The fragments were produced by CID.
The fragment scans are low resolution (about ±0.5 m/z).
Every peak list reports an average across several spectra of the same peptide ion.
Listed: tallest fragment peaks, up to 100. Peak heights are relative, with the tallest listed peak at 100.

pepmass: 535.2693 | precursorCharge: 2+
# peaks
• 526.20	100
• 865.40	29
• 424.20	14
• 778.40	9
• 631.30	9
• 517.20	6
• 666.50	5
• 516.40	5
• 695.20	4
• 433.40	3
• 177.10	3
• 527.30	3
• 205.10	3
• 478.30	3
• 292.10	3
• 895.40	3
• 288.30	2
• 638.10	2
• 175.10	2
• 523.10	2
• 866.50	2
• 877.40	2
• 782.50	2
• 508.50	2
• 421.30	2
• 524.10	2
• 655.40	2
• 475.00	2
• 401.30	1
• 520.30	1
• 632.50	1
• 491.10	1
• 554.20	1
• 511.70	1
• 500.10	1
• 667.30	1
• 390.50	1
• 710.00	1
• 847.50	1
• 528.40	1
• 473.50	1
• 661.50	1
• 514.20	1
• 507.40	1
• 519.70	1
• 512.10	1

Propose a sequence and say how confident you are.
GFSFDDLLR (near certain, 99%)

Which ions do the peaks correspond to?
526.20: prec-H2O++ | 865.40: y7+ | 424.20: y7-H2O++ | 778.40: y6+ | 631.30: y5+ | 516.40: y4+ | 433.40: y7++ | 177.10: a2+ | 205.10: b2+ | 292.10: b3+ | 895.40: b8+ | 288.30: y2+ | 175.10: y1+ | 866.50: y7+ 13C

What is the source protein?
Putative exopolyphosphatase (SPAC2F3.11, O14094), residues 246 to 254.

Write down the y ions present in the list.
y1, y2, y4, y5, y6 and y7.

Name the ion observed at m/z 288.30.
Ion: y2+. m/z: 288.30. Corresponds to the last 2 residues (LR), charge 1+.

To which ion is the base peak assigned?
m/z 526.20 is prec-H2O++: the whole peptide after loss of water.